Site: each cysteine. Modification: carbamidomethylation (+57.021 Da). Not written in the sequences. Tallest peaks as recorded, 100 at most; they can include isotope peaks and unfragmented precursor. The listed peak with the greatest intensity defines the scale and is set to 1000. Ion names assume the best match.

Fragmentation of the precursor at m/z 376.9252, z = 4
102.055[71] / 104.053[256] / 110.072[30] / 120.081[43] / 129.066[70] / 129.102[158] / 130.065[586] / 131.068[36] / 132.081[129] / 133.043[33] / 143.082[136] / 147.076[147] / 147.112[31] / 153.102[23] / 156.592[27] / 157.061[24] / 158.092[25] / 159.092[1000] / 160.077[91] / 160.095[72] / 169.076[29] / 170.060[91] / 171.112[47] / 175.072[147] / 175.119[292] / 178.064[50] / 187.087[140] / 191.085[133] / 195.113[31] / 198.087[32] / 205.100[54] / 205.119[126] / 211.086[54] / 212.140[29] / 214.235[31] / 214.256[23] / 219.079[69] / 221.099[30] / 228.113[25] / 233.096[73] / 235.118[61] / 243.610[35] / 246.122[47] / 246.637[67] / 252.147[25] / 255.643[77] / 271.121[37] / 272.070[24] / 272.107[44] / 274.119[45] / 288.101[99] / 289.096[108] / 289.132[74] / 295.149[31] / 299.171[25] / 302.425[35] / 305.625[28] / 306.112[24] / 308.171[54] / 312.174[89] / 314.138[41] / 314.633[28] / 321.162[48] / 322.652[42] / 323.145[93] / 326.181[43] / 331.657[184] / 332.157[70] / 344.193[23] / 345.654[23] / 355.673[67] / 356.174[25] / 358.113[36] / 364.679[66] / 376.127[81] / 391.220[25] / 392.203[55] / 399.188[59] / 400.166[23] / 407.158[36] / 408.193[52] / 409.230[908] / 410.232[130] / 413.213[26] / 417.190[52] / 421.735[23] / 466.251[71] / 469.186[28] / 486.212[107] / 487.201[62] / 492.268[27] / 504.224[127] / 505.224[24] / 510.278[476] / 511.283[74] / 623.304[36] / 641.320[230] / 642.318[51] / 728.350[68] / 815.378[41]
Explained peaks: y1 +R at 175.119; y2 +H at 312.174; y2++ at 156.592; y3 +P at 409.230; y3++ at 205.119; y4 +T at 510.278; y4++ at 255.643; y5 +M at 641.320; y5++ at 321.162; y6 +S at 728.350; y6++ at 364.679; y7 +S at 815.378; y7++ at 408.193; b2 +KC at 289.132; b3 +Q at 417.190; b4 +S at 504.224; b5++ +W at 345.654; y1-NH3 at 158.092; y2-NH3 at 295.149; y3-H2O at 391.220; y3-NH3 at 392.203; y4-H2O at 492.268; y4-H2O++ at 246.637; y5-H2O at 623.304; y6-H2O++ at 355.673; b2-H2O at 271.121; b2-NH3 at 272.107; b3-NH3 at 400.166; b4-H2O at 486.212; b4-NH3 at 487.201; b4-H2O++ at 243.610; int(SS-CO) at 147.076; int(SS-H2O) at 157.061; int(SS) at 175.072; int(SM-CO) at 191.085; int(MT-CO) at 205.100; int(SM) at 219.079; int(MT) at 233.096; int(PH) at 235.118; int(SW-CO) at 246.122; int(SW) at 274.119; int(SSM-H2O) at 288.101; int(CQ) at 289.096; int(SSM) at 306.112; int(CQS) at 376.127; int(SSMT) at 407.158; M immonium at 104.053; H immonium at 110.072; C(cam) immonium at 133.043; W immonium at 159.092; W immonium 13C at 160.095; y6-H2O++ 13C at 356.174; y3 13C at 410.232; b4 13C at 505.224; y4 13C at 511.283; y5 13C at 642.318
First choice: KCQSWSSMTPHR
Confidence: 0.99
Runners-up: none
Modifications: only the fixed ones; Calculated monoisotopic mass: 1503.6711 Da; Mass error: +0.4 ppm; Explained intensity: 68%; Cleavages seen: 10 of 11; Species: Homo sapiens; Precursor neutral mass: 1503.672 Da; Stretches of unproven order: K1-C2

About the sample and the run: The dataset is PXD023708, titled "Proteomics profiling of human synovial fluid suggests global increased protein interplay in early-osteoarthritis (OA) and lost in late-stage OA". Organism of origin: Homo sapiens. The sample: material: synovial fluid; clinical group: knee osteoarthritis. Proteins were subjected to digestion with trypsin. Acquisition: HCD on Q Exactive HF-X.